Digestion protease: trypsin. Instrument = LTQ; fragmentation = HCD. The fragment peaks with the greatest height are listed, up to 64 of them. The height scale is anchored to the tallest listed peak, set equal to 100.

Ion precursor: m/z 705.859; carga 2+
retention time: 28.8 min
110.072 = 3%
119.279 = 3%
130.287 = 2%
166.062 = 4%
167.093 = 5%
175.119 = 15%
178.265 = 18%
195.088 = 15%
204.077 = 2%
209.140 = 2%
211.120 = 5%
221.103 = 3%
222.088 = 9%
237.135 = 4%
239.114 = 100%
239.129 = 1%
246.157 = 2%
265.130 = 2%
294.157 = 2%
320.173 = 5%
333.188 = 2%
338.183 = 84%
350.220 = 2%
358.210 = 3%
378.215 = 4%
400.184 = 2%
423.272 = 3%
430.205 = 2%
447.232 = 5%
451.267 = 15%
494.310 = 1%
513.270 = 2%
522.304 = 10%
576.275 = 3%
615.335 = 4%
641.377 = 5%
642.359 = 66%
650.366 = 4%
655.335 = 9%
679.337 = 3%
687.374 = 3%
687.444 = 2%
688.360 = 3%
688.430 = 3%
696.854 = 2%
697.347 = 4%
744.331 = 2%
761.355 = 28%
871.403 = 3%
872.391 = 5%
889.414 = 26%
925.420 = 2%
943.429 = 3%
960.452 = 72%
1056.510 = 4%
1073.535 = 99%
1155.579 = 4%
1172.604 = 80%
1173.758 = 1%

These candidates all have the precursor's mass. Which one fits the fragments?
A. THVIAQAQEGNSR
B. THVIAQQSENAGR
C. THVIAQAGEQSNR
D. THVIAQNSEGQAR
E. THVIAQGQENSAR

Candidate E, THVIAQGQENSAR. Matched b and y ions stand at 12 for A, 12 for B, 12 for C, 13 for D and 16 for E.

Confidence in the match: high
Matched peaks: 110.07 -> H immonium | 175.12 -> y1 | 209.14 -> internal HV-28 | 211.12 -> a2 | 221.10 -> b2-18 | 237.14 -> internal HV | 239.11 -> b2 | 246.16 -> y2 | 320.17 -> b3-18 | 333.19 -> y3 | 338.18 -> b3 | 350.22 -> internal HVI | 423.27 -> a4 | 430.21 -> y4-17 | 447.23 -> y4 | 451.27 -> b4 | 494.31 -> a5 | 522.30 -> b5 | 576.28 -> y5 | 650.37 -> b6 | 655.34 -> y12^2 | 696.85 -> prec-18^2 | 697.35 -> prec-17^2 | 744.33 -> y7-17 | 761.36 -> y7 | 871.40 -> y8-18 | 872.39 -> y8-17 | 889.41 -> y8 | 943.43 -> y9-17 | 960.45 -> y9 | 1056.51 -> y10-17 | 1073.54 -> y10 | 1155.58 -> y11-17 | 1172.60 -> y11